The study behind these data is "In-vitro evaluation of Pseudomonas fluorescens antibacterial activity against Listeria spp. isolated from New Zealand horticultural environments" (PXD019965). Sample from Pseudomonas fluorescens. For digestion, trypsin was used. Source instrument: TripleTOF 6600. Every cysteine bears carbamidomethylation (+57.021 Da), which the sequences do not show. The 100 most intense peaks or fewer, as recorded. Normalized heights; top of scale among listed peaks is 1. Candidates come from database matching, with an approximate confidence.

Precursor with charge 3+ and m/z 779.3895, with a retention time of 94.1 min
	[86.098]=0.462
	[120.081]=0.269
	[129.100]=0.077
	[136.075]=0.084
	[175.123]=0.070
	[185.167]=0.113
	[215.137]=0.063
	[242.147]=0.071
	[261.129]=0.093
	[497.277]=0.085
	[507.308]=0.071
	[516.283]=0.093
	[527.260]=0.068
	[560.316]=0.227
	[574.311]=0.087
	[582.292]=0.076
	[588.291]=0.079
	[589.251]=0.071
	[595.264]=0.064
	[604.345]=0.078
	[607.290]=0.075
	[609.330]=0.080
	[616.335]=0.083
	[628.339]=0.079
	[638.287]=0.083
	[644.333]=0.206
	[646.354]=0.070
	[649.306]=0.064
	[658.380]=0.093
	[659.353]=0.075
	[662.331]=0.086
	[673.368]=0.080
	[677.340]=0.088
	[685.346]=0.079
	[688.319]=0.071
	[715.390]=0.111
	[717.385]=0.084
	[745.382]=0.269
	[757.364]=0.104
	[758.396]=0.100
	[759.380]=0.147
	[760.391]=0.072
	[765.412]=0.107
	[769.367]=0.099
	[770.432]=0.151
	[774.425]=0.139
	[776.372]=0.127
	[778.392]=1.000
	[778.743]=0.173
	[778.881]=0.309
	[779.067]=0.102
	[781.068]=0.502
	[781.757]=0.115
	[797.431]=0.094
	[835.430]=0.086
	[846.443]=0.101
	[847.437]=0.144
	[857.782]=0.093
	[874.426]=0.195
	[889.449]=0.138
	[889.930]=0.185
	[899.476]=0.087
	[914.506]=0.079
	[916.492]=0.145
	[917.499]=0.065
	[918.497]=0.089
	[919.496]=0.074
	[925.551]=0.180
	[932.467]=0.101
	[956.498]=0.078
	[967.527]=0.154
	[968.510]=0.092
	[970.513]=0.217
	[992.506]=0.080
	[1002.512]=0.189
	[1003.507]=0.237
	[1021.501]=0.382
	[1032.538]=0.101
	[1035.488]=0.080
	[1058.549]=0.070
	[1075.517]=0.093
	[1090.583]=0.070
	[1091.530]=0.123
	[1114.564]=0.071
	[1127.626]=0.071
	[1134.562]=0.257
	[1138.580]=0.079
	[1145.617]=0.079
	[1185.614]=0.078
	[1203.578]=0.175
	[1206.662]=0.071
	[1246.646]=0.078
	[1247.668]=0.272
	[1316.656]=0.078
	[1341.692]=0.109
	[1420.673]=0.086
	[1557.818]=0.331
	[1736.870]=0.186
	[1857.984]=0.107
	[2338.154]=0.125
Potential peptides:
- M(+15.99)LSIVPLM(+15.99)NGGGLFETGAGGSAPK, 0.90
Modified residues: oxidation on M1 and oxidation on M8
Intensity explained: 21%
Residues whose order the peaks leave open: M1-L2, S3-V5, P6-L7, M8-G12, G17-A18, G19-K24
Peak annotations:
y6+: 516.283
y8+: 644.333
y9+: 745.382
y10+: 874.426
y11+: 1021.501
y12+: 1134.562
b2+: 261.129
b5+: 560.316
b7+: 770.432
b8-H2O+: 899.476
b9-CH4SO+: 967.527
Imm-L/I: 86.098
Imm-F: 120.081